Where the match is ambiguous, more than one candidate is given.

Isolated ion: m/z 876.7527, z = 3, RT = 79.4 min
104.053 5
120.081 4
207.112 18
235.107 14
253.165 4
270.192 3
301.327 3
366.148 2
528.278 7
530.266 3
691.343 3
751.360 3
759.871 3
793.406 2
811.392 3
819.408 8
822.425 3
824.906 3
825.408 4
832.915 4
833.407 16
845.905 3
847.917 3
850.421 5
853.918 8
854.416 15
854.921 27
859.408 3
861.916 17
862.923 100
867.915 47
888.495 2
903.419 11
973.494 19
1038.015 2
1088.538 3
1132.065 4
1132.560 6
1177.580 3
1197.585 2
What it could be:
1) SFMSTEPLSAEASLSSDSQRLGEAK | 90%
Modified residues: none | Bond coverage: 8 of 24 | From protein: RUN domain-containing protein 3A (Rundc3a, O08576) | Taxon: Mus musculus | Neutral mass: 2627.236 Da | Residues whose order the peaks leave open: S1-F2, P7-S9, A10-L14, S15-D17, S18-K25
Assignments:
- y19²⁺, 973.49
- a2, 207.11
- b2, 235.11
- y22²⁺+i, 1132.56
- immonium M, 104.05
- immonium F, 120.08
- y22²⁺, 1132.07
- y16²⁺+i, 825.41
- y11, 1177.58
- y21²⁺, 1088.54
- y16²⁺, 824.91
- b3, 366.15
- y23²⁺, 1197.59
- y8, 888.50
- y20²⁺, 1038.02

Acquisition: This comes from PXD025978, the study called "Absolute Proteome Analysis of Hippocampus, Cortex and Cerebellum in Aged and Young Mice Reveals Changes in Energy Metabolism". The sample comes from Mus musculus. Conditions of this sample: strain: C57BL/10J; extract: SDS lysate, MED FASP LysC and trypsin digest. The proteins were cleaved with trypsin. These are HCD spectra acquired on Q Exactive HF.